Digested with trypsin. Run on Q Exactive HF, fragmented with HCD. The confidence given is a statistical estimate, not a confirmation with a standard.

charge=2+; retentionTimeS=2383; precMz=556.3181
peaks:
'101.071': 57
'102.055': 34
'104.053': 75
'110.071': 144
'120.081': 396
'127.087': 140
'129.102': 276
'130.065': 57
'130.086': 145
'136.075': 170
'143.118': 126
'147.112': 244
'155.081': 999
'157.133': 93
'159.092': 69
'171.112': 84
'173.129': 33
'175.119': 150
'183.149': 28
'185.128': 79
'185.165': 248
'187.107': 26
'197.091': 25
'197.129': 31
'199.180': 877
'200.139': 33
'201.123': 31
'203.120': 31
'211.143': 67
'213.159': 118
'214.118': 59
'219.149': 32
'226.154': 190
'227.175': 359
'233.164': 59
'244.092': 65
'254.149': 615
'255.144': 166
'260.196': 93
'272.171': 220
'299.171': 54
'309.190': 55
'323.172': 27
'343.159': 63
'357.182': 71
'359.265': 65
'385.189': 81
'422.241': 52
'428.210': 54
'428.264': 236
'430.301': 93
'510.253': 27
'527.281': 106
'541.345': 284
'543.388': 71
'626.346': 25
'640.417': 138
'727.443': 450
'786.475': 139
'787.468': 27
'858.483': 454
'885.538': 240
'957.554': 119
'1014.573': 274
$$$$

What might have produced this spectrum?
* PGVMSVLGVPR - 99%

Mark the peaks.
b2+ = 155.081, b3+ = 254.149, y8+ = 858.483, y7+ = 727.443, y5+ = 541.345, y10+ = 1014.573, internal-VL-CO = 185.165, y4+ = 428.264, y2+ = 272.171, a3+ = 226.154, y2-NH3+ = 255.144, y1+ = 175.119, a2+ = 127.087, y6+ = 640.417, internal-LG-CO = 143.118, y9+ = 957.554, internal-VL = 213.159, internal-LG = 171.112, b4+ = 385.189, imm. M = 104.053, internal-VP = 197.129, internal-SV = 187.107

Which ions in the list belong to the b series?
b2, b3 and b4.

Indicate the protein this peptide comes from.
Uncharacterized protein (PCOR1329_LOCUS33387, A0ABN9SXB7, Prorocentrum cordatum), residues 458 to 468; number of other genes with the same peptide: 1.